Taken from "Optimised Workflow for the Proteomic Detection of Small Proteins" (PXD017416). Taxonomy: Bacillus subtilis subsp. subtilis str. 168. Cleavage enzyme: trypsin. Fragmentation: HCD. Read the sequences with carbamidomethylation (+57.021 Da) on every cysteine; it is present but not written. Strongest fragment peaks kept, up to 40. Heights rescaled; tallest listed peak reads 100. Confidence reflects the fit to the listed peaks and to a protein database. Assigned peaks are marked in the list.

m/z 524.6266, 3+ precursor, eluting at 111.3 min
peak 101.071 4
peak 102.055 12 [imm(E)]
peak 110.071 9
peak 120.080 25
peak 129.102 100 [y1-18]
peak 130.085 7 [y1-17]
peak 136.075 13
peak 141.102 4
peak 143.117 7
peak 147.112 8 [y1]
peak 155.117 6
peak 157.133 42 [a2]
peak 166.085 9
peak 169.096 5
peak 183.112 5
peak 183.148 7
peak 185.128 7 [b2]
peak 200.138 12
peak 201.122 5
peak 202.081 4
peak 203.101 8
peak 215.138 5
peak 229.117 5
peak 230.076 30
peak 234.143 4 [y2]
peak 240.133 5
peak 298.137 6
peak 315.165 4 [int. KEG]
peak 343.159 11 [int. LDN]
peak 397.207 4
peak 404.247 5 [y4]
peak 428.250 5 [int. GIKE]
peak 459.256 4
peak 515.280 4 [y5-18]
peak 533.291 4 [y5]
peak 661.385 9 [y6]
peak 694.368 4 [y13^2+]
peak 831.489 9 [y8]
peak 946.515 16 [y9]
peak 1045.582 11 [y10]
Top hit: ALDNIVN[+0.9840]GIKEGLSK
How sure: almost certain, 99%
Modifications: deamidation on N7 | Elemental formula: C68H118N18O24 | Precursor mass error: +0.8 ppm | Bonds covered: 9 of 14 | Source protein: Uncharacterized lipoprotein YcdA (ycdA, O34538) | Residues: 232-246 | Order taken from the database: A1-L2, D3-I5, G8-I9, G12-L13